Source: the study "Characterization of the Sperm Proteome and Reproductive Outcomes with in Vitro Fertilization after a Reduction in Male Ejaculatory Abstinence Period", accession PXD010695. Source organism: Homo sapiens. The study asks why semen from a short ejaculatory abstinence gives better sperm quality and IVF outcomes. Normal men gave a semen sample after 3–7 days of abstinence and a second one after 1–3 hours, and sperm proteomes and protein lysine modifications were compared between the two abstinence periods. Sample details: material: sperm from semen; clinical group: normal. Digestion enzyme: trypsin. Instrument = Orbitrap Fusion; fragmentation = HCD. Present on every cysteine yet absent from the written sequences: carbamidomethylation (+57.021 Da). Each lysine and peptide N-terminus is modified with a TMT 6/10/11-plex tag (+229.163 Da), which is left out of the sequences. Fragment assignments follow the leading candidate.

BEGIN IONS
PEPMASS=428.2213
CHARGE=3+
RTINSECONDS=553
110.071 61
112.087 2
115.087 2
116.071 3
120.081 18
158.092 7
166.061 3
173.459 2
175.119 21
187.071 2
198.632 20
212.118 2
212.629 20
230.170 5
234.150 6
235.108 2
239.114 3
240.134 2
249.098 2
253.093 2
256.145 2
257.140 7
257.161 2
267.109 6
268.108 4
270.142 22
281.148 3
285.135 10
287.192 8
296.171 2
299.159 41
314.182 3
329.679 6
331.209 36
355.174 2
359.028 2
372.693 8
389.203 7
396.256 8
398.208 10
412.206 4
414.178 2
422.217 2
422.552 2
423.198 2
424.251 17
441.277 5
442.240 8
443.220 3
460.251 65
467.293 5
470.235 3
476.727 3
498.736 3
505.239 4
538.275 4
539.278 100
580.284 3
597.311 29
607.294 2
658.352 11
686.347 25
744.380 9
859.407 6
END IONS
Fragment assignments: 110.071 -> imm. H | 112.087 -> imm. R-NH3 | 120.081 -> imm. F | 158.092 -> y1-NH3 | 175.119 -> y1 | 187.071 -> int EG | 212.629 -> b2(2+) | 230.170 -> tag ion | 239.114 -> int HE-CO | 249.098 -> int HE-H2O | 253.093 -> int HD | 257.140 -> int FH-CO | 257.161 -> y2-NH3 | 267.109 -> int HE | 270.142 -> b3(2+) | 285.135 -> int FH | 287.192 -> b1 | 299.159 -> y5(2+) | 314.182 -> y3-NH3 | 331.209 -> y3 | 372.693 -> y6(2+) | 396.256 -> a2 | 412.206 -> b5(2+) | 414.178 -> int FHE | 422.217 -> precursor-H2O(3+) | 422.552 -> precursor-H2O(3+) M+1 | 423.198 -> int HEGV | 424.251 -> b2 | 442.240 -> y4-H2O | 460.251 -> y4 | 476.727 -> b6(2+) | 498.736 -> y8(2+) | 505.239 -> b7(2+) | 539.278 -> b3 | 580.284 -> y5-NH3 | 597.311 -> y5 | 658.352 -> a4 | 686.347 -> b4 | 744.380 -> y6 | 859.407 -> y7
Interpretation: GHDFHEGVR
Confidence: 0.99
Organism: Homo sapiens